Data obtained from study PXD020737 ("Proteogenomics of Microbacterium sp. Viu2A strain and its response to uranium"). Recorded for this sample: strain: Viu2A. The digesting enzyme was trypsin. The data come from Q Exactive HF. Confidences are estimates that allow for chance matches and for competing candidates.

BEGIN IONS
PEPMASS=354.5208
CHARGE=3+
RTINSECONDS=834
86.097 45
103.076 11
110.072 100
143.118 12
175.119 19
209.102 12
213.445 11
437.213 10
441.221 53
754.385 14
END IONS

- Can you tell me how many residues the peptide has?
  Residues: 9.

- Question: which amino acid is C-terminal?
  Residue: arginine (R).

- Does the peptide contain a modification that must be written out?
  No reportable modification.

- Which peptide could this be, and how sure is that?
  HAVEALHER
Match confidence: confident

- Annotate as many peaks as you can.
  86.10 = L/I immonium, 110.07 = H immonium, 175.12 = y1, 209.10 = b2, 437.21 = b4, 441.22 = y3, 754.39 = y6

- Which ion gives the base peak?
  For m/z 110.072, the assignment is H immonium: the immonium ion of histidine.

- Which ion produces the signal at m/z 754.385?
  The peak at m/z 754.385 is y6: the last 6 residues (EALHER), charge 1+.

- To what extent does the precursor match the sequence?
  The mass error is -0.8 ppm, as the calculated m/z is 354.5211.

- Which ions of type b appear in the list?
  b2 and b4.